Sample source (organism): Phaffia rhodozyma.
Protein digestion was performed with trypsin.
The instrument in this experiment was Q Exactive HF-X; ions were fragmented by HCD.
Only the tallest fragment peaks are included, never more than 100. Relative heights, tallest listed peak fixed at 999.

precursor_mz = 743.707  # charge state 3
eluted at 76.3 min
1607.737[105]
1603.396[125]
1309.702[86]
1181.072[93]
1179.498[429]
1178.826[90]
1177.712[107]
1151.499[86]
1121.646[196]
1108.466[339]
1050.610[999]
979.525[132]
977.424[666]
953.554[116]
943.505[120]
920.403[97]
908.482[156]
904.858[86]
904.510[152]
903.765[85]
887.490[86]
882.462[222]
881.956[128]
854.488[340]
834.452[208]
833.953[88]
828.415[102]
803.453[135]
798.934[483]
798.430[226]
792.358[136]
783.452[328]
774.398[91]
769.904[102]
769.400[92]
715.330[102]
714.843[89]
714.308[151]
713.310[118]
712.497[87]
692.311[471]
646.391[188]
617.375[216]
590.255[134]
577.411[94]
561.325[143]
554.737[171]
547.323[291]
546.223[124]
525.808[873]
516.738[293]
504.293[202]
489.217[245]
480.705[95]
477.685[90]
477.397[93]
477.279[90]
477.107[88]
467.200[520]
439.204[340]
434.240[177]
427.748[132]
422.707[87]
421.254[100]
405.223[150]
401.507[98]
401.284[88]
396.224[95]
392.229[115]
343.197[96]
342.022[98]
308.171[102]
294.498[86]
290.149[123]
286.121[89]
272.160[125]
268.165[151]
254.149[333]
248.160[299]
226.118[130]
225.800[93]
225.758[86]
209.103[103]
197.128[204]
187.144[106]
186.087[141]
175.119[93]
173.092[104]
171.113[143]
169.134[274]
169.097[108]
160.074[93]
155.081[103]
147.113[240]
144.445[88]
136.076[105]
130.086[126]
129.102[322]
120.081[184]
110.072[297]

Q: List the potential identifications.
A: ANSGHPGAPMGMAPVAHVLWTK [0.99]

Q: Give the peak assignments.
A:
* 110.072 = immonium H
* 129.102 = y1-H2O
* 130.086 = y1-NH3
* 147.113 = y1
* 155.081 = int. PG
* 169.097 = int. AP
* 169.134 = int. PV-CO
* 171.113 = int. VA
* 186.087 = b2
* 197.128 = int. PV
* 209.103 = int. AH
* 226.118 = int. PGA
* 248.160 = y2
* 268.165 = int. APV
* 286.121 = int. PMG
* 308.171 = int. VAH
* 392.229 = y6++
* 405.223 = int. PVAH
* 421.254 = int. AHVL
* 427.748 = y7++
* 434.240 = y3
* 439.204 = a5
* 467.200 = b5
* 477.279 = y8++
* 480.705 = b11-NH3++
* 489.217 = b11++
* 504.293 = int. PVAHV
* 525.808 = y9++
* 546.223 = b12-NH3++
* 547.323 = y4
* 554.737 = b12++
* 561.325 = y10++
* 590.255 = b13++
* 617.375 = int. PVAHVL
* 646.391 = y5
* 692.311 = b8
* 769.400 = y14++
* 769.904 = y14++ isotope
* 783.452 = y6
* 792.358 = b17++
* 854.488 = y7
* 881.956 = y17++
* 882.462 = y17++ isotope
* 920.403 = b10
* 953.554 = y8
* 977.424 = b11
* 1050.610 = y9
* 1108.466 = b12
* 1121.646 = y10
* 1179.498 = b13
* 1309.702 = y12